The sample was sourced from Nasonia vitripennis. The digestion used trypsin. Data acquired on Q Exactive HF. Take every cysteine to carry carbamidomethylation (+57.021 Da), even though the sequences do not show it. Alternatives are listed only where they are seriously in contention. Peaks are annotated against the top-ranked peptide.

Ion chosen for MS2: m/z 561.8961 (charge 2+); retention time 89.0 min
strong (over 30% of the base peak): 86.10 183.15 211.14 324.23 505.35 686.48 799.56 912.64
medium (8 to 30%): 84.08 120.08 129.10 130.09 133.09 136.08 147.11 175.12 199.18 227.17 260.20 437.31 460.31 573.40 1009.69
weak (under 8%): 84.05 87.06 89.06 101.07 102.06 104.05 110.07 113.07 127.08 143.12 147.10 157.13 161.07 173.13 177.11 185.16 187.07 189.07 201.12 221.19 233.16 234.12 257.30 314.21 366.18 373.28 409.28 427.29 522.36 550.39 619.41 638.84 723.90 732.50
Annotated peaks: 147.11 [y1]; 260.20 [y2]; 373.28 [y3]; 460.31 [y4]; 573.40 [y5]; 686.48 [y6]; 799.56 [y7]; 912.64 [y8]; 505.35 [y9(2+)]; 211.14 [b2]; 324.23 [b3]; 437.31 [b4]; 550.39 [b5]; 129.10 [y1-18]; 130.09 [y1-17]; 732.50 [b7-18]; 183.15 [a2]; 173.13 [internal-LS-28]; 199.18 [internal-LI-28]; 201.12 [internal-LS]; 227.17 [internal-LI]; 314.21 [internal-LLS]; 427.29 [internal-ILLS]; 84.08 [imm K-17]; 86.10 [imm L/I]
Ranking: {"LPLILLSILK": "99%"}
Elemental formula: C56H103N11O12
Calculated mass: 1121.7788 Da
Protein match: Ebony (100679908, A0A7M7GEG5)
Location: 89-98